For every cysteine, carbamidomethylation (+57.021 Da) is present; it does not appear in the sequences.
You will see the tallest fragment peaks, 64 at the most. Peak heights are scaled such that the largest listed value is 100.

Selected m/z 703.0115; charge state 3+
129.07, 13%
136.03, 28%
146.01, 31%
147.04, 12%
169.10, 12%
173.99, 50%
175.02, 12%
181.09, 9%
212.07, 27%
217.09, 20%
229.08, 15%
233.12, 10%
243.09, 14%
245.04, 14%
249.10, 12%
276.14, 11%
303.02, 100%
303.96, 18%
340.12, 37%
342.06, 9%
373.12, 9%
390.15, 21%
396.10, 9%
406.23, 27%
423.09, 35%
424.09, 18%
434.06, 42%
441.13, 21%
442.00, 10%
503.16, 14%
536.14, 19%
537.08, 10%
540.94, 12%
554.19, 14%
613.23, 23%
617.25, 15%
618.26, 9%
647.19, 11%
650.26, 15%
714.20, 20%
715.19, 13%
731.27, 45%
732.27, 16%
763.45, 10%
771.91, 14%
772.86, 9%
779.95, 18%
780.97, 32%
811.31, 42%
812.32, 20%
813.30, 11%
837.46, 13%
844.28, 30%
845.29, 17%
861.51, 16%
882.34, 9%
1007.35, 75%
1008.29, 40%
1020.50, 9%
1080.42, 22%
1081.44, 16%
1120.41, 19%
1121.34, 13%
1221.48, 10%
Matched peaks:
147.04 → y1 +K
276.14 → y2 +E
390.15 → y3 +N
503.16 → y4 +L
617.25 → y5 +N
731.27 → y6 +N
844.28 → y7 +I
1007.35 → y8 +Y
1120.41 → y9 +I
1221.48 → y10 +T
780.97 → y13^2 +PNQ
837.46 → y14^2 +L
173.99 → b1 +[+42.0106]-M
303.02 → b2 +E
434.06 → b3 +M
129.07 → y1-H2O
373.12 → y3-NH3
146.01 → a1
136.03 → Imm-Y
845.29 → y7 13C
1008.29 → y8 13C
1121.34 → y9 13C
Interpretation: [+42.0106]-MEMLPNQTIYINNLNEK
Match probability: 0.99
Not ruled out: n/a
Modified residues: acetylation on the N-terminus
Formula: C91H147N23O30S2
Calculated mass: 2106.0126 Da
Error: +0.1 ppm
Bonds covered: 14 of 16
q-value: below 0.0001
From protein: U1 small nuclear ribonucleoprotein A (snf, P43332)
Position in protein: 1-17
Residues whose order the peaks leave open: P5-Q7

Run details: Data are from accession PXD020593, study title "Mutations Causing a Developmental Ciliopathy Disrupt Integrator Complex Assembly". Species in the dataset: Drosophila melanogaster and Homo sapiens. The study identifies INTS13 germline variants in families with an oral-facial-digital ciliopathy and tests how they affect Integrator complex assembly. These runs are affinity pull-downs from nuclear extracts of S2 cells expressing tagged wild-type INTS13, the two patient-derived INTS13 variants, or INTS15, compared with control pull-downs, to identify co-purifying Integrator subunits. Sample details: strain: S2. Cleavage enzyme: trypsin. The experiment used Orbitrap Fusion as its mass spectrometer. MS2 resolution: low (0.5 m/z tolerance).